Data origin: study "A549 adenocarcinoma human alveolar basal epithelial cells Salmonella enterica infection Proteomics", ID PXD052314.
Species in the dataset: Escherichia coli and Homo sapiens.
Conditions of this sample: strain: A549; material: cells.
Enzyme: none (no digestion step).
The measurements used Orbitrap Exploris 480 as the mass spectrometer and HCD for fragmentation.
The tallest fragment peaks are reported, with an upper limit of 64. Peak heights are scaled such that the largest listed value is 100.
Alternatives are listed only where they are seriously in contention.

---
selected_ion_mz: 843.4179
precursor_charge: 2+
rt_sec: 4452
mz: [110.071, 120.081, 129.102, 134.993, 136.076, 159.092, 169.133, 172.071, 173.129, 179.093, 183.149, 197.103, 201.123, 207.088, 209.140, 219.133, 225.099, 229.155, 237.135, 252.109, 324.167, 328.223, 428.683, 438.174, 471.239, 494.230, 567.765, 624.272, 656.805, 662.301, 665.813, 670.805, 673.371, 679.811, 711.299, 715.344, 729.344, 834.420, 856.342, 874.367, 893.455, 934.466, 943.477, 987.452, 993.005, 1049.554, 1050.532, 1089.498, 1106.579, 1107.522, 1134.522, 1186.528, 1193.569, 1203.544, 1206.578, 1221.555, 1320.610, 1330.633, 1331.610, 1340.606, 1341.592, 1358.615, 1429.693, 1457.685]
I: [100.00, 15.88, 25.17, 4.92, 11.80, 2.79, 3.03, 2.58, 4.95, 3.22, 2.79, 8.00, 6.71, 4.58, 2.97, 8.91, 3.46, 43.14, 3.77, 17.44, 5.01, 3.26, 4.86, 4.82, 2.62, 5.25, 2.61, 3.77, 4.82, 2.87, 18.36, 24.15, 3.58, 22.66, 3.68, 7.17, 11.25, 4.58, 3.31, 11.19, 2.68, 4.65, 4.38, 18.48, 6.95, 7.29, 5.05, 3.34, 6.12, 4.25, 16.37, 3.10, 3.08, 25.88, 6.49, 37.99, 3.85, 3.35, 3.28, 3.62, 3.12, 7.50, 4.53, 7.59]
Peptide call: HNGESVSYLFSHVPL
Match confidence: 99%
Runners-up: none
PTMs: none
Calculated mass: 1684.8209 Da
Precursor mass error: +0.2 ppm
Cleavages seen: 10 of 14
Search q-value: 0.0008
Annotation: Imm-H = 110.071, Imm-F = 120.081, Imm-Y = 136.076, internal NG = 172.071, internal SH-CO = 197.103, internal SH-H2O = 207.088, internal HV-CO = 209.140, internal SH = 225.099, y_2 = 229.155, internal HV = 237.135, b_2 = 252.109, internal SHV = 324.167, y_3 = 328.223, b_8-H2O(2+) = 428.683, b_4 = 438.174, internal FSHV = 471.239, b_9(2+) = 494.230, b_10(2+) = 567.765, b_6 = 624.272, b_12-H2O(2+) = 670.805, b_12(2+) = 679.811, b_7 = 711.299, b_13(2+) = 729.344, precursor-H2O(2+) = 834.420, b_8 = 874.367, b_9 = 987.452, b_10 = 1134.522, b_11-H2O = 1203.544, b_11 = 1221.555, b_12-H2O = 1340.606, b_12-NH3 = 1341.592, b_12 = 1358.615, a_13 = 1429.693, b_13 = 1457.685